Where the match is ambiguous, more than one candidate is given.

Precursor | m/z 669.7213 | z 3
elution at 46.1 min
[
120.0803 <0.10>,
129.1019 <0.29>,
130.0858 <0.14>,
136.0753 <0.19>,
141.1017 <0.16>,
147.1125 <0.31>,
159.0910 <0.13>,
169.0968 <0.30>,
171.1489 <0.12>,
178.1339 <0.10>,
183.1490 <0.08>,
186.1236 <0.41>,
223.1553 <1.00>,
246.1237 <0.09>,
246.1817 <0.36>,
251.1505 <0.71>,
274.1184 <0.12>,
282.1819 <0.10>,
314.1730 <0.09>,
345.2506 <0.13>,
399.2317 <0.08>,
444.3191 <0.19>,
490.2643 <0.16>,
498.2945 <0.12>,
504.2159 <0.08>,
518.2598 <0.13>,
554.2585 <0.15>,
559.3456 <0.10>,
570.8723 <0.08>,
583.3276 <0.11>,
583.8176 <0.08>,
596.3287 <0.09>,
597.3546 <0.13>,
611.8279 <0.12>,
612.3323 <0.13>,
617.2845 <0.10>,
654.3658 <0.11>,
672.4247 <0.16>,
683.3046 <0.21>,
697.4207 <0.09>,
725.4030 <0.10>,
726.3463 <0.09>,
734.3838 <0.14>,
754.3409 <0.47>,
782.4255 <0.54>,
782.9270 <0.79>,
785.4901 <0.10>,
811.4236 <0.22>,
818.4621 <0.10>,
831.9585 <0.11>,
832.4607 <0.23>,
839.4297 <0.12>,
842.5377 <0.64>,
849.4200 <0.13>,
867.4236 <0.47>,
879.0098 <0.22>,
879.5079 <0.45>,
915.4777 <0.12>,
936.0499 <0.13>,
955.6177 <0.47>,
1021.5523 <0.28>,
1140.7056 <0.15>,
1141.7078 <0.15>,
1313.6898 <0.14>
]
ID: HISTDEALK(cam)LGILDVVVK
Chance of being right: 0.90
PTMs: carbamidomethylation on K9
Monoisotopic mass: 2006.1412 Da
Error: +0.4 ppm
Explained intensity: 64%
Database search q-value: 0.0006
Neutral mass: 2006.142 Da
Ions assigned: 129.1019 y1-H2O; 130.0858 y1-NH3; 147.1125 y1; 223.1553 a2; 246.1817 y2; 251.1505 b2; 314.1730 EAL internal; 345.2506 y3; 444.3191 y4; 518.2598 b9-NH3 2+; 554.2585 b5; 559.3456 y5; 570.8723 y10 2+; 611.8279 b11 2+; 612.3323 b11 2+ M+1; 672.4247 y6; 683.3046 b6; 726.3463 a7; 754.3409 b7; 782.4255 b14 2+; 782.9270 b14 2+ M+1; 831.9585 b15 2+; 839.4297 a8; 842.5377 y8; 849.4200 b8-H2O; 867.4236 b8; 879.0098 y16 2+; 879.5079 y16 2+ M+1; 955.6177 y9

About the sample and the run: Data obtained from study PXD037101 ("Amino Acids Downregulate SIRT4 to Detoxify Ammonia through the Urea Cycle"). Derived from Mus musculus. The sample was digested using trypsin. Instrument: Orbitrap Fusion Lumos, HCD.